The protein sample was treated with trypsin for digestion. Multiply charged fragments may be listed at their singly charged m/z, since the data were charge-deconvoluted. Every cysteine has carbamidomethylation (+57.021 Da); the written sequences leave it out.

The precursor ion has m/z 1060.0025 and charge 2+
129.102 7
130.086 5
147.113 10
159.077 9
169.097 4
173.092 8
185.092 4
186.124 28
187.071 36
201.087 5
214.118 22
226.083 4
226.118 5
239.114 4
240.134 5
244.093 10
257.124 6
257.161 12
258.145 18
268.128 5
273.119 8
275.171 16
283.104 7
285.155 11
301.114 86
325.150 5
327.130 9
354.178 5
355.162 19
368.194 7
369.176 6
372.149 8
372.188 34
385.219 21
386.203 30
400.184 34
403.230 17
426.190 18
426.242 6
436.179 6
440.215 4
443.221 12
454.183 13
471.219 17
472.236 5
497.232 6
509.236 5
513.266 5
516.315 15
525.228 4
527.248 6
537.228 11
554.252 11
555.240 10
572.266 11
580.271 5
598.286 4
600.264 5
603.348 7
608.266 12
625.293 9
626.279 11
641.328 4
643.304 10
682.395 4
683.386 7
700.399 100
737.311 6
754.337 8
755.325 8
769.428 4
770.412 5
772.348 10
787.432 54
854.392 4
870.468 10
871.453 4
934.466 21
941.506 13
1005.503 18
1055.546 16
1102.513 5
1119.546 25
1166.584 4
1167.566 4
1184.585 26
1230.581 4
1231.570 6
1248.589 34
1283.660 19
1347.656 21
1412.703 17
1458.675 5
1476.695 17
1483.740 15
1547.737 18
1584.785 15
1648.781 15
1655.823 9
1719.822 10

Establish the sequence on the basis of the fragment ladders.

The neutral mass calculated from the precursor m/z 1060.0025 and charge 2+ is 2117.990 Da.

Here is the y series, read from the C-terminus and starting from water plus a proton (19.018):
y1 147.113: +128.095 = K
y2 275.171: +128.058 = Q
y3 403.230: +128.059 = Q
y4 516.315: +113.085 = L/I
y5 603.348: +87.033 = S
y6 700.399: +97.051 = P
y7 787.432: +87.033 = S
y8 934.466: +147.034 = M(+15.99)
y9 1005.503: +71.037 = A
y10 1119.546: +114.043 = N
y11 1248.589: +129.043 = E
y12 1347.656: +99.067 = V
y13 1476.695: +129.039 = E
y14 1547.737: +71.042 = A
y15 1648.781: +101.044 = T
y16 1719.822: +71.041 = A
The whole peptide (MH+) lies 399.18 above the last y ion, matching an unresolved gap

b ions read from the N-terminal end; the starting point is a proton (1.007):
b 187.071: +186.064 = perhaps W, or A + D, or E + G (order unknown)
b 301.114: +114.043 = N
b 400.184: +99.070 = V
b 471.219: +71.035 = A
b 572.266: +101.047 = T
b 643.304: +71.038 = A
b 772.348: +129.044 = E

From these steps alone: [186.064]NVATAEVENAM[Oxidation]SPSLQQK. Mass does not tell L from I, so L stands for either.

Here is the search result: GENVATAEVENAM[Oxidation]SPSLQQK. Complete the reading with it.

The gap of 186.064 is GE, calculated 186.064.
Calculated mass 2117.990 Da; observed 2117.990 Da.

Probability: 99%
What each peak is: y1-H2O = 129.102, y1-NH3 = 130.086, y1 = 147.113, a2 = 159.077, AT internal = 173.092, SP internal = 185.092, NV-CO internal = 186.124, b2 = 187.071, AE internal = 201.087, NV internal = 214.118, EN-H2O internal = 226.083, EN internal = 244.093, QQ internal = 257.124, y2-H2O = 257.161, y2-NH3 = 258.145, a3 = 273.119, y2 = 275.171, b3-H2O = 283.104, NVA internal = 285.155, b3 = 301.114, a4 = 372.188, y3-H2O = 385.219, y3-NH3 = 386.203, b4 = 400.184, y3 = 403.230, a5 = 443.221, b5 = 471.219, y4 = 516.315, b6-H2O = 554.252, b6-NH3 = 555.240, b6 = 572.266, y5 = 603.348, b7-H2O = 625.293, b7-NH3 = 626.279, b7 = 643.304, y6 = 700.399, b8-H2O = 754.337, b8-NH3 = 755.325, y7-H2O = 769.428, y7-NH3 = 770.412, b8 = 772.348, y7 = 787.432, b9-NH3 = 854.392, y8-CH4SO = 870.468, y8 = 934.466, y9-CH4SO = 941.506, y9 = 1005.503, y10-CH4SO = 1055.546, y10-NH3 = 1102.513, y10 = 1119.546, y11-CH4SO = 1184.585, y11-H2O = 1230.581, y11-NH3 = 1231.570, y11 = 1248.589, y12-CH4SO = 1283.660, y12 = 1347.656, y13-CH4SO = 1412.703, y13 = 1476.695, y14-CH4SO = 1483.740, y14 = 1547.737, y15-CH4SO = 1584.785, y15 = 1648.781, y16-CH4SO = 1655.823, y16 = 1719.822